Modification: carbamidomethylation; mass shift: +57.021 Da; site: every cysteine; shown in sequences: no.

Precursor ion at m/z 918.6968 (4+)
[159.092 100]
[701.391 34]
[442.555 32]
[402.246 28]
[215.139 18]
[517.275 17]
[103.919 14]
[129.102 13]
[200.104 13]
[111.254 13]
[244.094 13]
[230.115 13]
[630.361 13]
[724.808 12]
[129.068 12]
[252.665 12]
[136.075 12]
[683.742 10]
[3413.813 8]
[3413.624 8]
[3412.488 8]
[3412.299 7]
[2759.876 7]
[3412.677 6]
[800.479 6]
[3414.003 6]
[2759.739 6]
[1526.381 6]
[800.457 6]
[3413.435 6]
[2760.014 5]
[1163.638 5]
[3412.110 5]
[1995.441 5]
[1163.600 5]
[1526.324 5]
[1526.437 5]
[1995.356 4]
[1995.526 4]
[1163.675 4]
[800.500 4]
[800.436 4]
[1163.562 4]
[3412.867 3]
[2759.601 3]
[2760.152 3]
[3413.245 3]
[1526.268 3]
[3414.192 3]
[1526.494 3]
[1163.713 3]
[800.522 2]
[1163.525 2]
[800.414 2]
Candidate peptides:
1) AQGM[Oxidation]PTSADIADQWLELIPCGWSAEQVALDNLR: tentative, 60%
2) other: tentative, 40%
What each peak is:
402.246  y3
517.275  y4
630.361  y5
701.391  y6
800.457  y7
200.104  b2
159.092  imm W

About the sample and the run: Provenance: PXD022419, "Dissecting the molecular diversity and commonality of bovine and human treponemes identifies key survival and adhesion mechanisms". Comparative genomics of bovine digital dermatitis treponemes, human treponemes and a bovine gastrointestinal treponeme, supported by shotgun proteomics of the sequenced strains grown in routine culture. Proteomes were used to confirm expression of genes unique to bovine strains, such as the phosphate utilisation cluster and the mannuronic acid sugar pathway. Experimental condition: organism: Treponema sp. T19; material: cell pellet. Protease for the digest: trypsin. Spectra were acquired on Q Exactive.